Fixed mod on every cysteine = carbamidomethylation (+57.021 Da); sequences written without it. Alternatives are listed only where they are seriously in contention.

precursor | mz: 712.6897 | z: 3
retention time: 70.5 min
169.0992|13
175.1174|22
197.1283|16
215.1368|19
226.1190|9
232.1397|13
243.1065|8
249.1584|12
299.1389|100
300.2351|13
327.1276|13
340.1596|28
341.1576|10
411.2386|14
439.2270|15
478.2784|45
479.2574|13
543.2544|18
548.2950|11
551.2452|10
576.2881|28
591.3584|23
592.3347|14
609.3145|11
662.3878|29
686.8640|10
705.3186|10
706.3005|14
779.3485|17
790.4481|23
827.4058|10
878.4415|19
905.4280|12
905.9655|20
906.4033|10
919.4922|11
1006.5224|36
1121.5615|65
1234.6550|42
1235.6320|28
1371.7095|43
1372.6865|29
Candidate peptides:
#1 YYPAGNVHLDSEQALGFVR | 99%
Mods: none
Elemental formula: C97H142N26O29
Theoretical neutral mass: 2135.0436 Da
Mass error: +1.7 ppm
Cleavages seen: 11 of 18
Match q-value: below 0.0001
Protein: Capsular polysaccharide biosynthesis protein Cps4A (cps4A, A0A0H2UNF1)
Protein's organism: Streptococcus pneumoniae
Neutral mass: 2135.047 Da
Peak identities:
mz,ion
175.1174,y(1)
226.1190,int. PAG
243.1065,int. AGN
299.1389,a(2)
327.1276,b(2)
340.1596,int. PAGN
439.2270,int. PAGNV
478.2784,y(4)
576.2881,int. PAGNVH
591.3584,y(5)
609.3145,y(11)-NH3++
662.3878,y(6)
790.4481,y(7)
919.4922,y(8)
1006.5224,y(9)
1121.5615,y(10)
1234.6550,y(11)
1371.7095,y(12)

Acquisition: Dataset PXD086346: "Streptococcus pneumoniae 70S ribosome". Biological source: Streptococcus pneumoniae TIGR4. The sample: strain: TIGR4; material: purified 70S ribosome; genotype: wild type; extract: in-gel trypsin digest, three gel slices. The peptides result from digestion with trypsin. The mass spectrometer used for acquisition was Q Exactive HF.